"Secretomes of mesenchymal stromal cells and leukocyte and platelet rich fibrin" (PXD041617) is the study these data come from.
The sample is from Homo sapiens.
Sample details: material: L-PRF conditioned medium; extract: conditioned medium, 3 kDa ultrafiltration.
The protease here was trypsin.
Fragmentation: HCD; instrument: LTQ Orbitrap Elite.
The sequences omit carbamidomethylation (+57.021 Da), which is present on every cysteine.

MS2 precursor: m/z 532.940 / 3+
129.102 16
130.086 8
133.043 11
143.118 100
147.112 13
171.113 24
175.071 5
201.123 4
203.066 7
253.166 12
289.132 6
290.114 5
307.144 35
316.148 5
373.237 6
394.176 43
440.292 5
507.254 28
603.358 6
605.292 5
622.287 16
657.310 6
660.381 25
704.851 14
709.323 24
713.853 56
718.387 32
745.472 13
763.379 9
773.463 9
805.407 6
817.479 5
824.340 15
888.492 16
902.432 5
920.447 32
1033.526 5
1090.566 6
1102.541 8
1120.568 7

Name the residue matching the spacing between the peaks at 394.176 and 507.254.
The match is leucine or isoleucine (L/I): gap 113.078, residue mass 113.084.

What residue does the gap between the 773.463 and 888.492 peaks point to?
The two peaks differ by 115.029; this matches aspartate (D), residue mass 115.027.

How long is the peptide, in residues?
The peptide is 14 residues long.

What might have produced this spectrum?
AVLRYGLDSDLSCK
Estimated probability: 0.99
Close rivals: nothing close

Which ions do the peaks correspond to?
143.12 a2
713.85 y12(2+)
394.18 y3
307.14 y2
507.25 y4
660.38 b6
709.32 y6
171.11 b2
129.10 y1-H2O
622.29 y5
888.49 b8
824.34 y7
704.85 y12-H2O(2+)
745.47 a7
147.11 y1
133.04 imm(C(cam))
773.46 b7
763.38 y13(2+)
130.09 y1-NH3
203.07 int DS
657.31 y11(2+)
289.13 y2-H2O
1090.57 b10
603.36 b5
175.07 int DS-CO
440.29 b4
316.15 int LDS
290.11 y2-NH3
201.12 int LS